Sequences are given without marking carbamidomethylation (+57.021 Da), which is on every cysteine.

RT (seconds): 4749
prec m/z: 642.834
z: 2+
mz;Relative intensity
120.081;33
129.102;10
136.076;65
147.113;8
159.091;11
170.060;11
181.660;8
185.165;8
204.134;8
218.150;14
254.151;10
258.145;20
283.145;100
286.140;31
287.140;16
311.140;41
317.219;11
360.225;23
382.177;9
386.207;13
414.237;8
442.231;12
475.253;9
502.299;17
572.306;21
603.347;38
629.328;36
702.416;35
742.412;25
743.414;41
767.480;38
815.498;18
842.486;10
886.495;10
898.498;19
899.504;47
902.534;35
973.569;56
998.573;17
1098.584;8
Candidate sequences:
1) WPDGLQAAVEAK (prob. 0.90)
Modifications: none
Chemical formula: C58H89N15O18
Calculated mass: 1283.6510 Da
Cleavages seen: 4 of 11
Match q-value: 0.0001
Order taken from the database: P2-D3, G4-E10
Annotated peaks: 129.102 -> y1-H2O, 147.113 -> y1, 159.091 -> imm(W), 218.150 -> y2, 886.495 -> y9, 1098.584 -> y11

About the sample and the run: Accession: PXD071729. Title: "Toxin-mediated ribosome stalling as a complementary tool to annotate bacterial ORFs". In terms of species, the sample is from Mycobacterium tuberculosis H37Rv. Protease used: trypsin. Tandem mass spectra were obtained on Orbitrap Eclipse.